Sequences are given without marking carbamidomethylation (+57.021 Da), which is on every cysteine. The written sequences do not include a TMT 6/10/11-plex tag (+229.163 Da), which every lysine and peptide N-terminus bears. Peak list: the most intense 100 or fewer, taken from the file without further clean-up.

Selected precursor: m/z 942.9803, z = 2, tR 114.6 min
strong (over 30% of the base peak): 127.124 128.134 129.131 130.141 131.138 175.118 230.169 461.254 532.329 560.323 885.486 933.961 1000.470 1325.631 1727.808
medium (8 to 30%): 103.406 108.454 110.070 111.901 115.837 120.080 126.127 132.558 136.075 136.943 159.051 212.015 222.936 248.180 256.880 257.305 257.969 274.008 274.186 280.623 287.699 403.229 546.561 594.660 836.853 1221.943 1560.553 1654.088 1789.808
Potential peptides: {"SSGVPIDGFYTEEVR": "90%"}
Monoisotopic mass: 1883.9468 Da
Matched intensity: 62%
From protein: Nucleoside-triphosphatase, cancer-related (NTPCR, A0ABI7YAE4)
Location: 72-86
Species: Felis catus
Precursor neutral mass: 1883.946 Da
Order not fixed by the main ion series: S1-G3, P5-D7, G8-E12
Peak annotations: {"175.12": "y1", "274.19": "y2", "403.23": "y3", "1000.47": "y8", "1325.63": "y11", "461.25": "b3", "560.32": "b4", "885.49": "b7", "532.33": "a4", "120.08": "imm(F)", "136.08": "imm(Y)", "230.17": "tag ion", "126.13": "tag reporter", "127.12": "tag reporter", "128.13": "tag reporter", "129.13": "tag reporter", "130.14": "tag reporter", "131.14": "tag reporter"}

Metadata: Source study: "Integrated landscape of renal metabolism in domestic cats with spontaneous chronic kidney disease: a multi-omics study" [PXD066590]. Taxonomy: Felis catus. Conditions of this sample: material: kidney cortex. Enzymatic digestion was performed using trypsin. Measured on Orbitrap Fusion Lumos.